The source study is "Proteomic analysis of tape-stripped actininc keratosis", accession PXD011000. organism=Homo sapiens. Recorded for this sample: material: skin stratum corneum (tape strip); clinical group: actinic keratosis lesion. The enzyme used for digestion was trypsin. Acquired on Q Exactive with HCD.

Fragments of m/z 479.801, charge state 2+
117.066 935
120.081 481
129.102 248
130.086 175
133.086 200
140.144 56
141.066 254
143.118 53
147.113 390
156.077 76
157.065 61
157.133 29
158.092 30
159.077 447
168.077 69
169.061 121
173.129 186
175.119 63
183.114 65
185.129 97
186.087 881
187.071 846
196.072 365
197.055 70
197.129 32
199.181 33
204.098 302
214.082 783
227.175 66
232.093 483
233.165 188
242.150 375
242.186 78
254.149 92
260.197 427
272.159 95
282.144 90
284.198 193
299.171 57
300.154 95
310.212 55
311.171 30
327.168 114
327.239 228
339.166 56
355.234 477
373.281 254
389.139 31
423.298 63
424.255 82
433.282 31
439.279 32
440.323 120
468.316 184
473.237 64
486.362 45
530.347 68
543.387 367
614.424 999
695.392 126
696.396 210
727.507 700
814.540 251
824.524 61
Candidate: [Carbamidomethyl]-SSIAGLLLK
Confidence: strong
Molecular formula: C43H79N11O13
Explained intensity: 57%
Cleavages seen: 8 of 8
Protein: Plectin (PLEC, Q15149)
Taxon: Homo sapiens
Measured neutral mass: 957.587 Da
Order not shown by the fragments: none
Annotated peaks:
147.113	y1+
260.197	y2+
373.281	y3+
486.362	y4+
543.387	y5+
614.424	y6+
727.507	y7+
814.540	y8+
232.093	b2+
473.237	b5+
129.102	y1-H2O+
130.086	y1-NH3+
242.186	y2-H2O+
214.082	b2-H2O+
327.168	b3-H2O+
117.066	a1+
204.098	a2+
157.133	int(IA-CO)
185.129	int(IA)
199.181	int(LL-CO)
227.175	int(LL)
242.150	int(IAG)
254.149	int(SIA-H2O)
272.159	int(SIA)
284.198	int(GLL)
355.234	int(IAGL)